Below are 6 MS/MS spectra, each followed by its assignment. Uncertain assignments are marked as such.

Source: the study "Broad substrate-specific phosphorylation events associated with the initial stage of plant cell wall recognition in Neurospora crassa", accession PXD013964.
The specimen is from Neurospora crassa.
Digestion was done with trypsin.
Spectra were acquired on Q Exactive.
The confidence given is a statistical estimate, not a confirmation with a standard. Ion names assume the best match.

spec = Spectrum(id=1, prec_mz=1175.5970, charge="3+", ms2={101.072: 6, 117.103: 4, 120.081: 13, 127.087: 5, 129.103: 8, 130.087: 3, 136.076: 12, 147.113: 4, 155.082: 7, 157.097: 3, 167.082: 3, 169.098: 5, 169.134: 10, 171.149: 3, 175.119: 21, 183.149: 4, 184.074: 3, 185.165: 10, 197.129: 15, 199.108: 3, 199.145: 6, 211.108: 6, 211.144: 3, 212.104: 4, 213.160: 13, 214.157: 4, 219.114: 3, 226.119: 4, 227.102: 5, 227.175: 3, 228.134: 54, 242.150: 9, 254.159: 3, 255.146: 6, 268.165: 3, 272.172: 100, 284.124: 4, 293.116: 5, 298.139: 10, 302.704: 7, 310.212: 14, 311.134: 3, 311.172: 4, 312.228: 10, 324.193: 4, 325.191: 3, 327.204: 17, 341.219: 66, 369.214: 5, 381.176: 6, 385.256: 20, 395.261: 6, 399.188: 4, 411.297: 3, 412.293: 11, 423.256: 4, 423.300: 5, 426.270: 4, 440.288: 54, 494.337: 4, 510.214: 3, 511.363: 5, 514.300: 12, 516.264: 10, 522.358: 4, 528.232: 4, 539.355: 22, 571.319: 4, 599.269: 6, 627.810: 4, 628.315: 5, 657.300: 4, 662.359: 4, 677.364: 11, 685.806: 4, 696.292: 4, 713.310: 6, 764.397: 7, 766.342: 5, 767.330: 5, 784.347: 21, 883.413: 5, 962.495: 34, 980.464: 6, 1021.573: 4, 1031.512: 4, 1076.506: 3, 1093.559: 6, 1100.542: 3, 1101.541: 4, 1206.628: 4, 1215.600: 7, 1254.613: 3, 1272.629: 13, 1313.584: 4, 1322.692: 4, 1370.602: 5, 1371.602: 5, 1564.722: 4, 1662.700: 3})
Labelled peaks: no assignments
Best match: no reliable match

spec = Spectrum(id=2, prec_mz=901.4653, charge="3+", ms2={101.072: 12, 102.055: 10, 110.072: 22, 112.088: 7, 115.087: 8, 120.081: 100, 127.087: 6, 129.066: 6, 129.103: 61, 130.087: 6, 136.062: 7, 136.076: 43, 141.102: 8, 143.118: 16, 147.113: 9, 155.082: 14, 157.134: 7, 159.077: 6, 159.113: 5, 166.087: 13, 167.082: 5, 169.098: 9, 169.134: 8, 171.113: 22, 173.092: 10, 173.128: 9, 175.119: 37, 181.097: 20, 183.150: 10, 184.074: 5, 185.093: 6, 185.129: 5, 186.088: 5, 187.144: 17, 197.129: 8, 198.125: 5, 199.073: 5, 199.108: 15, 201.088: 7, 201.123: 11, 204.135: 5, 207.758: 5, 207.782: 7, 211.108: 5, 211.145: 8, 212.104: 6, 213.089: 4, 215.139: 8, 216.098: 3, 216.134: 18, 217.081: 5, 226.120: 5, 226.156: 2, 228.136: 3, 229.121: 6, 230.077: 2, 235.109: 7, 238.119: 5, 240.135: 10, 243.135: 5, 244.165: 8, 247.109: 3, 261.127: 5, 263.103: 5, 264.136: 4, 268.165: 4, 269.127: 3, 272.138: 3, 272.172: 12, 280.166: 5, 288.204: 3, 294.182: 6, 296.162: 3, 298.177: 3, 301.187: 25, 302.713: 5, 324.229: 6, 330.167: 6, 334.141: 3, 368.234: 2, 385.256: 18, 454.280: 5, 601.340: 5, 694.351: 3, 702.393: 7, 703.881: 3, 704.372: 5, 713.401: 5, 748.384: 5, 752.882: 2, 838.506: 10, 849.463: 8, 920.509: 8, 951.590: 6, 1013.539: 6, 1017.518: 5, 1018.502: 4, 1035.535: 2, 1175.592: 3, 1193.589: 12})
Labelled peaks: 175.119 (y1+ +R), 288.204 (y2+ +I), 385.256 (y3+ +P), 171.113 (b2+ +GL), 838.506 (b8+), 951.590 (b9+ +L), 454.280 (y4-H3PO4+), 702.393 (y6-H3PO4+), 849.463 (y7-H3PO4+), 920.509 (y8-H3PO4+), 1035.535 (y9-H3PO4+), 1193.589 (y11-H3PO4+), 704.372 (y13-H3PO4++), 240.135 (b3-H2O+), 368.234 (b4-H2O+), 143.118 (a2+), 324.229 (int(PLL)), 334.141 (int(DAF)), 102.055 (E immonium), 112.088 (R-NH3 immonium), 120.081 (F immonium)
Best match: GLSKPLLELM[Oxidation]PTLGTDAFTFS[Phospho]PIR selected as M+2
Chance of being right: 75%
Competing matches: something else 25%

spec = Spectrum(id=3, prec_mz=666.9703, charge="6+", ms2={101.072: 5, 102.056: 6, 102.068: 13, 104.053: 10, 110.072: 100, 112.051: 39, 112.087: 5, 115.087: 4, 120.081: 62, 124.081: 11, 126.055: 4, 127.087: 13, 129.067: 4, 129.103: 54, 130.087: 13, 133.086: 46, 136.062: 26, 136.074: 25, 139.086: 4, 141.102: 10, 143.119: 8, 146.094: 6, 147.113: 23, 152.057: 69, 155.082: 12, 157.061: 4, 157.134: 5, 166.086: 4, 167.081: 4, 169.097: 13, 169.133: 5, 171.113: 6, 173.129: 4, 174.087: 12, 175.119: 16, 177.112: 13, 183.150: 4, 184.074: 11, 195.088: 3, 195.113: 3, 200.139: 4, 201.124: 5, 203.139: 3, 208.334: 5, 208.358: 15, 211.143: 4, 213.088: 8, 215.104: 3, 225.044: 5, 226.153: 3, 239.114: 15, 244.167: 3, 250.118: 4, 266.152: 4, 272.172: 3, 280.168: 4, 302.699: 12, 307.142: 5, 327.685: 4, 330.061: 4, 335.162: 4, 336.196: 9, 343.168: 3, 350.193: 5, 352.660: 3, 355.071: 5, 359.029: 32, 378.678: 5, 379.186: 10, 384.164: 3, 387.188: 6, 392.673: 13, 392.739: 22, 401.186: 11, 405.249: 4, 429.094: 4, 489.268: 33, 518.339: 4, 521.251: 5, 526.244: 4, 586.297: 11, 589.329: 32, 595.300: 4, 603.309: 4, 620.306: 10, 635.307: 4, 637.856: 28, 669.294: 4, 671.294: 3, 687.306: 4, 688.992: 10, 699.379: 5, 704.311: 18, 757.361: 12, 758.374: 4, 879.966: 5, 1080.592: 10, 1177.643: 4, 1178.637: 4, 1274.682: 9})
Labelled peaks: 147.113 (y1+ +K), 489.268 (y5+), 620.306 (y6+ +M), 757.361 (y7+ +H), 379.186 (y7++), 1080.592 (y10+ +PLI), 1177.643 (y11+ +P), 589.329 (y11++), 1274.682 (y12+ +P), 637.856 (y12++), 521.251 (b4+), 129.103 (y1-H2O+), 130.087 (y1-NH3+), 200.139 (y2-H2O+), 201.124 (y2-NH3+), 184.074 (b2-H2O+), 704.311 (b6-H3PO4+), 352.660 (b6-H3PO4++), 401.186 (b7-H3PO4++), 174.087 (a2+), 266.152 (int(PPA)), 405.249 (int(PPPL)), 518.339 (int(PPPLI)), 104.053 (M immonium), 110.072 (H immonium), 112.087 (R-NH3 immonium), 136.074 (Y immonium), 1178.637 (y11+ M+1)
Best match: NSYRNS[Phospho]PPAGPTS[Phospho]PLDTHHHDAAHPPPLIHMPSSAK selected as M+2
Chance of being right: 70%
Competing matches: NSYRNS[Phospho]PPAGPT[Phospho]SPLDTHHHDAAHPPPLIHMPSSAK selected as M+2 10%; NSYRNS[Phospho]PPAGPTSPLDT[Phospho]HHHDAAHPPPLIHMPSSAK selected as M+2 10%
The fragments leave the site open.

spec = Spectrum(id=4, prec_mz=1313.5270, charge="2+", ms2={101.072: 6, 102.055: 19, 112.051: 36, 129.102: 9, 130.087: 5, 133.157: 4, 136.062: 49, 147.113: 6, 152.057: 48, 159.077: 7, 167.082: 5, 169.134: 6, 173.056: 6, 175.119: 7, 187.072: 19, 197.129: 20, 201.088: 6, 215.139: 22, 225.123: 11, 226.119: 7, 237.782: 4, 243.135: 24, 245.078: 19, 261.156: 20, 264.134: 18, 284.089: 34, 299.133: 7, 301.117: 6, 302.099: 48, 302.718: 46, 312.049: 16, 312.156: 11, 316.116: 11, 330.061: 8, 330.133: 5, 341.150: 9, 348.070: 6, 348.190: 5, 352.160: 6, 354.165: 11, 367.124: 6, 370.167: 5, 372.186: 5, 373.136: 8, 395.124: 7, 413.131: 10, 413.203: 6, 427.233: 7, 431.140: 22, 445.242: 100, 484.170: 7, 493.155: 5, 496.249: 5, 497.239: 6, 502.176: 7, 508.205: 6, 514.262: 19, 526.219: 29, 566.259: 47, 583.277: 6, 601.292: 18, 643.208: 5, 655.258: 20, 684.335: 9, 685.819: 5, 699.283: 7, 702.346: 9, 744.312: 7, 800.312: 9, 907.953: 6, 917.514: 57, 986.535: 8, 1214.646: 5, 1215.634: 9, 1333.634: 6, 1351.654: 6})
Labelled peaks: 147.113 (y1+ +K), 261.156 (y2+ +N), 348.190 (y3+ +S), 445.242 (y4+ +P), 699.283 (y6+ +SS[Phospho]), 800.312 (y7+ +T), 243.135 (b2+ +EL), 744.312 (b7+), 129.102 (y1-H2O+), 130.087 (y1-NH3+), 427.233 (y4-H2O+), 514.262 (y5-H3PO4+), 601.292 (y6-H3PO4+), 702.346 (y7-H3PO4+), 225.123 (b2-H2O+), 354.165 (b3-H2O+), 526.219 (b5-H2O+), 655.258 (b6-H2O+), 102.055 (a1+), 215.139 (a2+), 284.089 (int(EGD-H2O)), 302.099 (int(EGD)), 312.156 (int(PVD)), 316.116 (int(DEA)), 373.136 (int(GDEA)), 413.203 (int(TPVD)), 431.140 (int(EGDE))
Best match: ELEGDEAGTGTPVDT[Phospho]SSVTSS[Phospho]PSNK selected as M+1
Chance of being right: 25%
Competing matches: ELEGDEAGTGTPVDTS[Phospho]SVTSS[Phospho]PSNK selected as M+1 20%; ELEGDEAGTGTPVDTSS[Phospho]VTSS[Phospho]PSNK selected as M+1 20%; ELEGDEAGTGT[Phospho]PVDTSSVTSS[Phospho]PSNK selected as M+1 20%; something else 15%
The fragments leave the site open.

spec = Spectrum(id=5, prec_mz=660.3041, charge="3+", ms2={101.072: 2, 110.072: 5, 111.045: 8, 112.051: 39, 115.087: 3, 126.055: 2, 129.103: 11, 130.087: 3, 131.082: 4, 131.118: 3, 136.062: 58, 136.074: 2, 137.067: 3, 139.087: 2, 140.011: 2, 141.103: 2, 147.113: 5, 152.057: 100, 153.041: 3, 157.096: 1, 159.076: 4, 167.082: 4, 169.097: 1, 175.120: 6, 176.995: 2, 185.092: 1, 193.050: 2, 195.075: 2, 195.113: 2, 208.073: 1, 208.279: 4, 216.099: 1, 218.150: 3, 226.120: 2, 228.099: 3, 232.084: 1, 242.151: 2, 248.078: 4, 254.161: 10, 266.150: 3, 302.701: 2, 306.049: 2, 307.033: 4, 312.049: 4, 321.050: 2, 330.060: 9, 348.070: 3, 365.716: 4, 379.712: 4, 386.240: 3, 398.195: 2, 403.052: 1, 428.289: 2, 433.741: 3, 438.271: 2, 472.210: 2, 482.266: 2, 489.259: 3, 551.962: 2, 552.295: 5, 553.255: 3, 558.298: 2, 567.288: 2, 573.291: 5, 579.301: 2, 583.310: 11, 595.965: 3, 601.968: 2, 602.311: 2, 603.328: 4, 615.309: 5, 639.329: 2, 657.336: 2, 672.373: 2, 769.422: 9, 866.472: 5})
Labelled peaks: 147.113 (y1+ +K), 218.150 (y2+ +A), 386.240 (y4+ +PA), 672.373 (y7+ +AQS), 769.422 (y8+ +P), 866.472 (y9+ +P), 433.741 (y9++), 482.266 (y10++ +P), 159.076 (b2+ +SA), 129.103 (y1-H2O+), 130.087 (y1-NH3+), 228.099 (b3-H3PO4+), 131.082 (a2+), 101.072 (Q immonium)
Best match: SAS[Phospho]PVKTPS[Phospho]PPPAQSPAAK selected as M+1
Chance of being right: 60%
Competing matches: SASPVKT[Phospho]PS[Phospho]PPPAQSPAAK selected as M+1 15%; SAS[Phospho]PVKT[Phospho]PSPPPAQSPAAK selected as M+1 15%; something else 10%
The fragments leave the site open.

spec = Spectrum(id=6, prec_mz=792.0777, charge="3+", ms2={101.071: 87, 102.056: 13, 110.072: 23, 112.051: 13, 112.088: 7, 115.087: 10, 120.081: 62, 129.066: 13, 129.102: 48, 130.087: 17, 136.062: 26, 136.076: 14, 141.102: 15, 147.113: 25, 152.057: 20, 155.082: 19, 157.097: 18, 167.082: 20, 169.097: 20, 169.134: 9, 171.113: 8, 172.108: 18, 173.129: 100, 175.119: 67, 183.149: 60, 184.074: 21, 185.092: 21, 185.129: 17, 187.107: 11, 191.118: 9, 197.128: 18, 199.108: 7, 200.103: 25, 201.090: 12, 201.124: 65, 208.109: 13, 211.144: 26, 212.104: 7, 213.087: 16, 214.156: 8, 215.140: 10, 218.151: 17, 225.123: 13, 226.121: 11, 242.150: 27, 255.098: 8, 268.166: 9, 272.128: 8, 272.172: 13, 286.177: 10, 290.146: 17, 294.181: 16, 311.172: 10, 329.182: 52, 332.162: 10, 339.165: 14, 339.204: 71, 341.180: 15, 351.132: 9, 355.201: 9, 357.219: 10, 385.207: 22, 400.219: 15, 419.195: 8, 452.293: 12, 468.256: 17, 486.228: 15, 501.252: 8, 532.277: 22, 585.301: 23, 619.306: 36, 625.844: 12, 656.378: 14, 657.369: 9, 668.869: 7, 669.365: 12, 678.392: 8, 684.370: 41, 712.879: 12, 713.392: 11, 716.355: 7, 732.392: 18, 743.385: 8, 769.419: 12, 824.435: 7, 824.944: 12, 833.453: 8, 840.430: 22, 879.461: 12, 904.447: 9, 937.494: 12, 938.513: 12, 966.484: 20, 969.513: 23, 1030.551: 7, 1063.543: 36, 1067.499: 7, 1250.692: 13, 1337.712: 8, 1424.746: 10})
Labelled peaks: 147.113 (y1+ +K), 218.151 (y2+ +A), 1067.499 (y10+), 201.124 (b2+ +SL), 329.182 (b3+ +Q), 400.219 (b4+ +A), 129.102 (y1-H2O+), 130.087 (y1-NH3+), 532.277 (y6-H3PO4+), 619.306 (y7-H3PO4+), 716.355 (y8-H3PO4+), 969.513 (y10-H3PO4+), 1250.692 (y13-H3PO4+), 625.844 (y13-H3PO4++), 1337.712 (y14-H3PO4+), 669.365 (y14-H3PO4++), 1424.746 (y15-H3PO4+), 712.879 (y15-H3PO4++), 769.419 (y16-H3PO4++), 833.453 (y17-H3PO4++), 311.172 (b3-H2O+), 173.129 (a2+), 339.204 (int(PIQ)), 385.207 (int(LSSP)), 101.071 (Q immonium), 112.088 (R-NH3 immonium)
Best match: SLQAPIQLSSPAIPRPSSS[Phospho]SAAK selected as M+1
Chance of being right: 35%
Competing matches: SLQAPIQLSSPAIPRPSSSS[Phospho]AAK selected as M+1 30%; SLQAPIQLSSPAIPRPSS[Phospho]SSAAK selected as M+1 30%
The fragments leave the site open.